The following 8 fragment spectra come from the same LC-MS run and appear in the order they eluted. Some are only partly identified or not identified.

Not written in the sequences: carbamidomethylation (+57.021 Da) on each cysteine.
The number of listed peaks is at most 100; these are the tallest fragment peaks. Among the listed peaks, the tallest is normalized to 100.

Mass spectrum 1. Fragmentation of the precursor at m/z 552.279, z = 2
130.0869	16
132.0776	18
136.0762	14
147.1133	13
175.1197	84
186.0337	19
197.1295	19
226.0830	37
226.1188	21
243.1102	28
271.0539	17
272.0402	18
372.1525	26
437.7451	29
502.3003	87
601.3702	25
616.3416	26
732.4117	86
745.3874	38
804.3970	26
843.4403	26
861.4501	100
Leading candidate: NQEMVNQIK [strong, 95%]
Mods: none
Measured neutral mass: 1102.543 Da
Order not shown by the fragments: N1-Q2, N6-I8
Marked peaks:
* 147.1133 = y1 +K
* 502.3003 = y4 +NQI
* 601.3702 = y5 +V
* 732.4117 = y6 +M
* 861.4501 = y7 +E
* 243.1102 = b2 +NQ
* 372.1525 = b3 +E
* 130.0869 = y1-NH3
* 843.4403 = y7-H2O
* 226.0830 = b2-NH3

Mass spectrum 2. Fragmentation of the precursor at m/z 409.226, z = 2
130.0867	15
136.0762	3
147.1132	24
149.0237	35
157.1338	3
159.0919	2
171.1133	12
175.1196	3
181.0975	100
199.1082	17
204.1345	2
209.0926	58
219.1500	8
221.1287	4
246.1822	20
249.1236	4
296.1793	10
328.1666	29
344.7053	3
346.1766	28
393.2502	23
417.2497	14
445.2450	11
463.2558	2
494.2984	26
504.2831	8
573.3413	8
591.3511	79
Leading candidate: EPPTFVK [very strong, 98%]
Mods: none
Measured neutral mass: 816.437 Da
Order not shown by the fragments: none
Marked peaks:
* 147.1132 = y1 +K
* 246.1822 = y2 +V
* 393.2502 = y3 +F
* 494.2984 = y4 +T
* 591.3511 = y5 +P
* 296.1793 = y5++
* 344.7053 = y6++ +P
* 130.0867 = y1-NH3
* 573.3413 = y5-H2O
* 209.0926 = b2-H2O
* 199.1082 = a2
* 221.1287 = int TF-CO
* 249.1236 = int TF
* 328.1666 = int PTF-H2O
* 346.1766 = int PTF
* 445.2450 = int PTFV

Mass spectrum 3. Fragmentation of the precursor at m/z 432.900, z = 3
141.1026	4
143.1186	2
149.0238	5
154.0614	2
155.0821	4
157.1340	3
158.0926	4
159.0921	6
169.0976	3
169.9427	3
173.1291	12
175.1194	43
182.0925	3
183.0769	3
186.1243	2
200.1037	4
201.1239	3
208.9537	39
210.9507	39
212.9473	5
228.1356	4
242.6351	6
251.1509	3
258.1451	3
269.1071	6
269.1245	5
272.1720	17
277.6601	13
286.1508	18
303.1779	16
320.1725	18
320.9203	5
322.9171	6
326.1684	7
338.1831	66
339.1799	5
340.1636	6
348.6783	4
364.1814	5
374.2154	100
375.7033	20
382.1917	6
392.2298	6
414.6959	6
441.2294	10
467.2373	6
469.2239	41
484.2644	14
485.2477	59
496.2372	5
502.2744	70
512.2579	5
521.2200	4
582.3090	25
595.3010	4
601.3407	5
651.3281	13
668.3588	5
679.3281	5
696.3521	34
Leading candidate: SLHMINVQAQR [very strong, 99%]
Mods: none
Measured neutral mass: 1295.678 Da
Order not shown by the fragments: S1-L2
Marked peaks:
* 175.1194 = y1 +R
* 303.1779 = y2 +Q
* 374.2154 = y3 +A
* 502.2744 = y4 +Q
* 601.3407 = y5 +V
* 201.1239 = b2 +SL
* 338.1831 = b3 +H
* 469.2239 = b4 +M
* 582.3090 = b5 +I
* 696.3521 = b6 +N
* 348.6783 = b6++
* 158.0926 = y1-NH3
* 286.1508 = y2-NH3
* 484.2644 = y4-H2O
* 485.2477 = y4-NH3
* 320.1725 = b3-H2O
* 679.3281 = b6-NH3
* 340.1636 = b6-NH3++
* 173.1291 = a2
* 441.2294 = a4
* 668.3588 = a6
* 200.1037 = int QA
* 228.1356 = int IN
* 251.1509 = int LH
* 269.1071 = int HM
* 382.1917 = int LHM
* 496.2372 = int HMIN

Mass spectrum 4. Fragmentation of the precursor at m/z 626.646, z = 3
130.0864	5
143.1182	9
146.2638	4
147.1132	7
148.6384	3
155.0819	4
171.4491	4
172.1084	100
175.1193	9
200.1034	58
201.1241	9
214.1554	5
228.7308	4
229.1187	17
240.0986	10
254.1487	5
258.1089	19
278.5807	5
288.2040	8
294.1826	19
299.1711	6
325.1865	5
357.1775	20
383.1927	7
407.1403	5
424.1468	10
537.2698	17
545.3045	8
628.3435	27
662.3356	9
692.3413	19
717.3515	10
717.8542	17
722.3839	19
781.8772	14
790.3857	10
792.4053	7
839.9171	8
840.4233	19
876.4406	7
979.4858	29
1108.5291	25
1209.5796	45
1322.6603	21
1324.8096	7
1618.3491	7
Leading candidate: no reliable match
Measured neutral mass: 1876.916 Da

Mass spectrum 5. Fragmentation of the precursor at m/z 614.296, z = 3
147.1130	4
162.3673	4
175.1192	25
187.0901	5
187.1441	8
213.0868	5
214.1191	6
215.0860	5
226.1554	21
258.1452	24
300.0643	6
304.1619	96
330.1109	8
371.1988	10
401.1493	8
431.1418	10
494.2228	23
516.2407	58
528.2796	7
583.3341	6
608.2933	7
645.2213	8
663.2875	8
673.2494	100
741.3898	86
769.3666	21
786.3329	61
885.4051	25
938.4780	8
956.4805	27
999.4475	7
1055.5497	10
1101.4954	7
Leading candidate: no peptide assigned
Measured neutral mass: 1839.866 Da

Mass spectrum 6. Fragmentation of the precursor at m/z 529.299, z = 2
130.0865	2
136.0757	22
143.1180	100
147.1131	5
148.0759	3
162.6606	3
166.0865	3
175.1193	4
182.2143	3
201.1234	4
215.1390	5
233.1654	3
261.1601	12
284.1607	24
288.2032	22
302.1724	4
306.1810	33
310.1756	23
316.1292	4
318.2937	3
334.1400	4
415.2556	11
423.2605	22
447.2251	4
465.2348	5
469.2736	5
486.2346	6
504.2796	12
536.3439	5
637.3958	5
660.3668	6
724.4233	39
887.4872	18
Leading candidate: unassigned
Measured neutral mass: 1056.583 Da

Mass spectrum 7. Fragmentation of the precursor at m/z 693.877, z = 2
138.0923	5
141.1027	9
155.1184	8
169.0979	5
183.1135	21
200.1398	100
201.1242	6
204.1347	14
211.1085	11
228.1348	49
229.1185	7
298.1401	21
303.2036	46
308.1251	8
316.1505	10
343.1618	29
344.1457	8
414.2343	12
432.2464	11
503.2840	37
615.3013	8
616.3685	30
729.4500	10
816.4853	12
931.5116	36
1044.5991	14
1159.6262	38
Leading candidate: no peptide assigned
Measured neutral mass: 1385.739 Da

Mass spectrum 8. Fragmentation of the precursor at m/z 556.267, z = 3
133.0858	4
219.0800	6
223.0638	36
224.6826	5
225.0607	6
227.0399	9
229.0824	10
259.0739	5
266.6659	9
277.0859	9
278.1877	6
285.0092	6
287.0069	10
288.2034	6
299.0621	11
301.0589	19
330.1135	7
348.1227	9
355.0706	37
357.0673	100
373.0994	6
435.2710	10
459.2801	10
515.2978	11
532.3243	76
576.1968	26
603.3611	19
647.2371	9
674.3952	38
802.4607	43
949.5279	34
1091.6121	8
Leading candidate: (+42.01)-ADAEM(+15.99)AAFGAAAPFLR [very strong, 99%]
Mods: acetylation on the N-terminus and oxidation on M5
Measured neutral mass: 1665.779 Da
Order not shown by the fragments: A1-D2, A3-M5, G9-A10, L15-R16
Marked peaks:
* 288.2034 = y2 +LR
* 435.2710 = y3 +F
* 532.3243 = y4 +P
* 266.6659 = y4++
* 603.3611 = y5 +A
* 674.3952 = y6 +A
* 802.4607 = y8 +GA
* 949.5279 = y9 +F
* 229.0824 = b2 +(+42.01)-AD
* 576.1968 = b5 +AEM(+15.99)
* 647.2371 = b6 +A
* 515.2978 = y4-NH3
* 219.0800 = int M(+15.99)A
* 259.0739 = int EM(+15.99)-H2O
* 277.0859 = int EM(+15.99)
* 330.1135 = int AEM(+15.99)-H2O
* 348.1227 = int AEM(+15.99)

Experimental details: Sample origin: Mus musculus. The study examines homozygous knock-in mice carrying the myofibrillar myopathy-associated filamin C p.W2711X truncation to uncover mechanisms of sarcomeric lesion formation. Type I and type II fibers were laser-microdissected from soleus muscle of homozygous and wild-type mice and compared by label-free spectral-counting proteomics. Sample details: material: soleus muscle fiber sarcoplasm, laser-microdissected; extract: tryptic digest. The proteins were cleaved with trypsin. Tandem mass spectra were obtained on Q Exactive.